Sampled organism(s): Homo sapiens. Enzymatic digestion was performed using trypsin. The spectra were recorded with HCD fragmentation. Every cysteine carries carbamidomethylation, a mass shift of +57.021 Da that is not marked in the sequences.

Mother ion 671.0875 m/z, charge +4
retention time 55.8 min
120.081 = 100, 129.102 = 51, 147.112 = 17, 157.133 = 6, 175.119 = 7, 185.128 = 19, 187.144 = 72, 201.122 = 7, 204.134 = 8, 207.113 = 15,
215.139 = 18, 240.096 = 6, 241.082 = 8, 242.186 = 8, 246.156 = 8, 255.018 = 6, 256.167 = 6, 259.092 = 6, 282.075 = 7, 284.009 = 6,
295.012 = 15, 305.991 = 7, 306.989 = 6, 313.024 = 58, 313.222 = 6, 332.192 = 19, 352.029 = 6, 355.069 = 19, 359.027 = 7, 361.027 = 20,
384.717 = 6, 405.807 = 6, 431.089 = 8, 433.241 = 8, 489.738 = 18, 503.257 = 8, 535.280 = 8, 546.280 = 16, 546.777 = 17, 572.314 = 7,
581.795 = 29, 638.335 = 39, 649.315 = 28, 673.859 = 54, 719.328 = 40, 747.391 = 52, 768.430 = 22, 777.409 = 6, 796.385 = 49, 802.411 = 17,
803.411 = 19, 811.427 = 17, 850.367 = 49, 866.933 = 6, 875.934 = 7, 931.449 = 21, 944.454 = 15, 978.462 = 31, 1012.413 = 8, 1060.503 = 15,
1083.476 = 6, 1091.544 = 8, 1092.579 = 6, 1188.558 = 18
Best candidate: KIAQMTEEEQFALALKMSEQEAR
Conf.: 99%
Mods: none
Elemental formula: C114H189N31O39S2
Calculated monoisotopic mass: 2680.3200 Da
Mass error: +0.3 ppm
Intensity explained: 54%
Backbone bonds with an ion: 17 of 22
Protein match: BRCA1-A complex subunit RAP80 (UIMC1, Q96RL1)
Position in protein: 75-97
Protein's organism: Homo sapiens
Observed mass: 2680.321 Da
Explained peaks: y1 (175.119), y2 (246.156), y4 (503.257), y6 (719.328), y7 (850.367), y8 (978.462), y8^2+ (489.738), y9 (1091.544), y9^2+ (546.280), y10^2+ (581.795), y11^2+ (638.335), y12^2+ (673.859), y13^2+ (747.391), y14^2+ (811.427), y15^2+ (875.934), b2 (242.186), b3 (313.222), b5 (572.314), b7 (802.411), b8 (931.449), b9 (1060.503), b10 (1188.558), y15-H2O^2+ (866.933), int. IA-CO (157.133), int. IA (185.128), int. EE-H2O (241.082), int. ALA (256.167), int. EE (259.092), imm(F) (120.081), y9^2+ 13C (546.777)